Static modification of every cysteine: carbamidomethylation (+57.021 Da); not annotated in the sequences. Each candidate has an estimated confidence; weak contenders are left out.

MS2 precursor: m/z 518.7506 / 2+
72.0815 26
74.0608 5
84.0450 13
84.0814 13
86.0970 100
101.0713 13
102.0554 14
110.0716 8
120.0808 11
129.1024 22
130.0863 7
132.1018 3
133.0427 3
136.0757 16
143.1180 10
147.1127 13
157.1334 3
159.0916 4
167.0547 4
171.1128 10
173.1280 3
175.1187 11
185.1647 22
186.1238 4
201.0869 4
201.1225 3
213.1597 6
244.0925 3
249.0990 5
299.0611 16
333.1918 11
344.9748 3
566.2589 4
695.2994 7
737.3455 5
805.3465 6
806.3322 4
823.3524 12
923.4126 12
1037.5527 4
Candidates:
- LGESTTDWK - 99%
PTMs: none
Elemental formula: C45H69N11O17
Precursor error: -0.6 ppm
Bond coverage: 5 of 8
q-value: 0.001
Peak identities: imm(L/I) (86.0970), y1-H2O (129.1024), imm(E) (102.0554), imm(E-H2O) (84.0450), imm(K-NH3) (84.0814), y1 (147.1127), y8 (923.4126), y2 (333.1918), b2 (171.1128), a2 (143.1180), y1-NH3 (130.0863), imm(T) (74.0608), y6 (737.3455), imm(W) (159.0916)

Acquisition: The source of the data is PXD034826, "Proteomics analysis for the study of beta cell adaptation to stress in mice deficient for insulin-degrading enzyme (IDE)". The analysed material came from Mus musculus. Sample details: strain: NOD; material: pancreatic islets. Digestion protease: trypsin. The instrument used was timsTOF. Multiply charged fragments may be listed at their singly charged m/z, since the data were charge-deconvoluted.